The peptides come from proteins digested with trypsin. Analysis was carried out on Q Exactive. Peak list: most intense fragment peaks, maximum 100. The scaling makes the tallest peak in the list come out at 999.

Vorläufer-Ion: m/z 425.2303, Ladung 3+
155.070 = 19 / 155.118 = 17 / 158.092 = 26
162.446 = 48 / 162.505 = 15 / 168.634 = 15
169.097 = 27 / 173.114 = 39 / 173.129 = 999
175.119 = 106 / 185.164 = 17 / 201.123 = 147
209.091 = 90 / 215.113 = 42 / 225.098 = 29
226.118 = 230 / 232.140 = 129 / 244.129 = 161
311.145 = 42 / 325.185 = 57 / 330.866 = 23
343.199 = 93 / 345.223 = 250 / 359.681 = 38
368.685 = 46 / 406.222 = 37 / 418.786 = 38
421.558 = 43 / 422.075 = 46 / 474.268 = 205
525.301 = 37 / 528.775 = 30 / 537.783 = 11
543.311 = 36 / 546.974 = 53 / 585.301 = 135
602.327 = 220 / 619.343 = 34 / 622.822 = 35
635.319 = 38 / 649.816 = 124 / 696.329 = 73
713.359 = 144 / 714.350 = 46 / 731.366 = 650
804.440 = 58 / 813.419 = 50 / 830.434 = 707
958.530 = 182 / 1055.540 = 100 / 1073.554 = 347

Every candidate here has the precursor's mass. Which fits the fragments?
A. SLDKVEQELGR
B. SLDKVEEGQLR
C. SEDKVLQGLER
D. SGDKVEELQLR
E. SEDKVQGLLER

The answer is A. b and y ion matches: 12 for A, 8 for B, 3 for C, 2 for D and 1 for E.

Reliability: very strong
Ion assignments: a_2 173.129, y_7 830.434, y_6 731.366, y_9 1073.554, y_3 345.223, y_5 602.327, y_4 474.268, y_8 958.530, internal DK 244.129, b_2 201.123, y_6-H2O 713.359, y_5-NH3 585.301, y_2 232.140, y_1 175.119, y_9-H2O 1055.540, internal DKV 343.199, y_2-NH3 215.113, y_3^2 173.114, b_5-H2O 525.301, b_5 543.311, y_1-NH3 158.092